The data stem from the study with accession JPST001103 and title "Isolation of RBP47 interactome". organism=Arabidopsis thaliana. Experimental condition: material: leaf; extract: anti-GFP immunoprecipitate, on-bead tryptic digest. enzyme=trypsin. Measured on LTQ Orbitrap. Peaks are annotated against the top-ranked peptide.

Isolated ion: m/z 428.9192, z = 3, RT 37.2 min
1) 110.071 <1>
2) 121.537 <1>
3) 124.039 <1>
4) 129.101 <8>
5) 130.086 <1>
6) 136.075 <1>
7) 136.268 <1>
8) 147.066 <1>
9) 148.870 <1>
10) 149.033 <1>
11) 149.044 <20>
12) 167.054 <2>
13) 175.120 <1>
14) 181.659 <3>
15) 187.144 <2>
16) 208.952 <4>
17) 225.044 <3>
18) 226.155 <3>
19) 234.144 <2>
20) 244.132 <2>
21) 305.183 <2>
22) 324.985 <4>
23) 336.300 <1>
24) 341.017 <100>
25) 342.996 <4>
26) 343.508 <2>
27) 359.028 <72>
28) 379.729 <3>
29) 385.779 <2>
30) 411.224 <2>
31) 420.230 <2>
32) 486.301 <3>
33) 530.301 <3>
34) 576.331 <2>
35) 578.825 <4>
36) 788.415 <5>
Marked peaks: 175.120 y1 +R, 486.301 y4 +PLT, 530.301 y9++, 578.825 y10++ +P, 226.155 b2 +KP, 136.075 Imm-Y
Possible identities:
1. KPPQGYKPLTR: highly likely
PTMs: none | Elemental formula: C59H97N17O15 | Observed mass: 1283.736 Da